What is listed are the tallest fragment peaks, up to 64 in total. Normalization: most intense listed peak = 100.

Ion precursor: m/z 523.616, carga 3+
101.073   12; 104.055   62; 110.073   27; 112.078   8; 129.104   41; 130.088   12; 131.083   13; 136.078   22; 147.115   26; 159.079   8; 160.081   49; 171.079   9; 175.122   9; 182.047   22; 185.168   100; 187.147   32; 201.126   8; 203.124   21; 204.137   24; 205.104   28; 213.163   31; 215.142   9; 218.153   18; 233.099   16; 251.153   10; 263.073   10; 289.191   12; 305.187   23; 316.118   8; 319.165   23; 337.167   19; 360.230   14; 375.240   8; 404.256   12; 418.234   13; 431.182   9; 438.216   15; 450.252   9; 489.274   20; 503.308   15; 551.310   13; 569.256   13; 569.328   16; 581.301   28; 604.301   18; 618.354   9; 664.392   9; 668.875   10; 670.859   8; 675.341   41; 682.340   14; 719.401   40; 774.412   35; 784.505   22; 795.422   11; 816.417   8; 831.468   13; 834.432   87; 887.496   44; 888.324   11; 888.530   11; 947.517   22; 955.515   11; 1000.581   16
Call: MTAQHILVADEAAAK (confidence 0.99)
Modified residues: none | Molecular formula: C67H113N19O22S | Theoretical neutral mass: 1567.8028 Da | Share of listed intensity explained: 44% | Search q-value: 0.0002 | Protein: Foldase protein PrsA (prsA, A0AAW8RA13) | Protein positions: 138-152 | Measured neutral mass: 1567.826 Da
Assigned peaks: 101.073 [immonium Q]; 104.055 [immonium M]; 110.073 [immonium H]; 129.104 [y1-H2O]; 130.088 [y1-NH3]; 147.115 [y1]; 201.126 [y2-NH3]; 205.104 [a2]; 218.153 [y2]; 233.099 [b2]; 289.191 [y3]; 316.118 [int(ADE)]; 337.167 [int(AQH)]; 360.230 [y4]; 438.216 [int(TAQH)]; 450.252 [int(AQHI)]; 489.274 [y5]; 569.256 [b5]; 569.328 [y11 2+]; 604.301 [y6]; 668.875 [y13 2+]; 675.341 [y7]; 682.340 [b6]; 719.401 [y14 2+]; 774.412 [y8]; 887.496 [y9]; 1000.581 [y10]

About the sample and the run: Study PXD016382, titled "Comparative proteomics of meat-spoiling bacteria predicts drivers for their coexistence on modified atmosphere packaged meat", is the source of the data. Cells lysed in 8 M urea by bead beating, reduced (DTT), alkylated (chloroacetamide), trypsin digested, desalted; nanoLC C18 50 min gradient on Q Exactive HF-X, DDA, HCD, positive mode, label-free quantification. The sample: material: bacterial cells; medium: meat simulation medium; time: exponential growth phase. Digestion of the proteins employed trypsin. Acquisition: HCD on Q Exactive HF-X.